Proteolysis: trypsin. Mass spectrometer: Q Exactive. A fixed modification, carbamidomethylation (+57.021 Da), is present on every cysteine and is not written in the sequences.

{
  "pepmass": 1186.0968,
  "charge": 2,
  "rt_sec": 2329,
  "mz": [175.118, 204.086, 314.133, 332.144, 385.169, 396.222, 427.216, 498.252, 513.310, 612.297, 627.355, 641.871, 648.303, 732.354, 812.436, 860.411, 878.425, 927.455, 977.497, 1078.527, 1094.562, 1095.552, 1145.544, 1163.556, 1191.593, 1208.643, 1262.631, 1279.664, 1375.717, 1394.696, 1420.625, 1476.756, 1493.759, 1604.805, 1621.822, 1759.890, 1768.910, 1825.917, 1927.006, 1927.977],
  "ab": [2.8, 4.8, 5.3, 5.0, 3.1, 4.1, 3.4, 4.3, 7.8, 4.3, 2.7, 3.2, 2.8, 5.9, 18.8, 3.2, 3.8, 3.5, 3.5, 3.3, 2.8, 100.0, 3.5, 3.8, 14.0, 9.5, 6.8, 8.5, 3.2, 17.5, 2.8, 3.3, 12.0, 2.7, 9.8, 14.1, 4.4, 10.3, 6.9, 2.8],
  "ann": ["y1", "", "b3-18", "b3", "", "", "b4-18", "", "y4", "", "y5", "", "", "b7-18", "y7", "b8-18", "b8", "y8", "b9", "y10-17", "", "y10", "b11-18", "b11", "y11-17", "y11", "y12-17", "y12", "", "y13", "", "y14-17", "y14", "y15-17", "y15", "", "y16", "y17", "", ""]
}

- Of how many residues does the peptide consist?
  22 residues in total.

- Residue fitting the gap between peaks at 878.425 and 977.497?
  The residue matching the gap of 99.072 is valine (V), residue mass 99.068.

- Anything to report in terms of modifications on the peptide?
  Yes, it carries deamidation on N15.

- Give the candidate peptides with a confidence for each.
  TETITGFQVDAIPAN(deam)GQNPIQR
How sure: very high, 99%

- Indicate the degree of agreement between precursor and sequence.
  Calculated m/z 1186.0981 implies an error of -1.1 ppm.